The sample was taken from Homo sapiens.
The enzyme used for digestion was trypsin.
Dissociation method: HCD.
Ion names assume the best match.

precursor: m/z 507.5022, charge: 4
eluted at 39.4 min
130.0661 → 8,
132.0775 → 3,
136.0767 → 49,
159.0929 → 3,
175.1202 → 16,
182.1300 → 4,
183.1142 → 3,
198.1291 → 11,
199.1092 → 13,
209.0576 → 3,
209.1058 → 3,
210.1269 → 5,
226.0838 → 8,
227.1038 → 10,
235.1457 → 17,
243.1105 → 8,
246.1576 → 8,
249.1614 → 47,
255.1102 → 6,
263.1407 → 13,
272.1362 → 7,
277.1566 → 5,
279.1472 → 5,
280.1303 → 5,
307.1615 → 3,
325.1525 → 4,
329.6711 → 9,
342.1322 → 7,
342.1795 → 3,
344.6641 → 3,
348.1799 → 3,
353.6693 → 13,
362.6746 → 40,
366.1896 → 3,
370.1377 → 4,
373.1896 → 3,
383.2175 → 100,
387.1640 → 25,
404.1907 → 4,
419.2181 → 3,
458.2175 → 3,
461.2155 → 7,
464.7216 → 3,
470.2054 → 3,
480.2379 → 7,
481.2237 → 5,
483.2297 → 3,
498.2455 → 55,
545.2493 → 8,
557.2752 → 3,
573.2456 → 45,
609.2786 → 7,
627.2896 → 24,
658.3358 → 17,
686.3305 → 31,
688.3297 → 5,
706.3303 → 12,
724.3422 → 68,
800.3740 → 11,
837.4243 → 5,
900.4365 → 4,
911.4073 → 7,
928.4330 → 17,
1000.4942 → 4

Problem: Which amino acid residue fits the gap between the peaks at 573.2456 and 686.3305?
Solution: The spacing comes out at 113.0849. That corresponds to leucine or isoleucine (L/I), residue mass 113.0841.

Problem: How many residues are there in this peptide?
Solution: Length: 16 residues.

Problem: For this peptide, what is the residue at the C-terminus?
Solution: Arginine, written R.

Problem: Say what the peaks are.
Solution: y1 +R 175.12, y2 +A 246.16, y3 +H 383.22, y4 +N[+0.9840] 498.25, y5 +E 627.29, y6 +P 724.34, y6 2+ 362.67, y7 +L 837.42, y7 2+ 419.22, y8 +Y 1000.49, b2 +DR 272.14, b3 +D 387.16, b4 +W 573.25, b5 +I 686.33, b6 +N 800.37, b7 +Q 928.43, b7 2+ 464.72, y3-NH3 366.19, y4-H2O 480.24, y4-NH3 481.22, y5-H2O 609.28, y6-H2O 706.33, y6-H2O 2+ 353.67, b2-NH3 255.11, b3-NH3 370.14, b7-NH3 911.41, a4 545.25, a5 658.34, a7 900.44, internal PE-CO 199.11, internal HA 209.11, internal PE 227.10, internal VY-CO 235.15, internal NQ 243.11, internal YL-CO 249.16, internal VY 263.14, internal YL 277.16, internal PEN[+0.9840] 342.13, internal NQV 342.18, internal RDW 458.22, immonium Y 136.08, immonium W 159.09

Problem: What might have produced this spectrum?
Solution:
1. DRDWINQVYLPEN[+0.9840]HAR (0.99)

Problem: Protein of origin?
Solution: 1-aminocyclopropane-1-carboxylate synthase-like protein 1 (ACCS, Q96QU6), residues 369 to 384.

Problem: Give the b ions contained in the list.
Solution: b2, b3, b4, b5, b6 and b7.

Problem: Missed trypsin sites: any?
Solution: Count: 1. Location: after R2.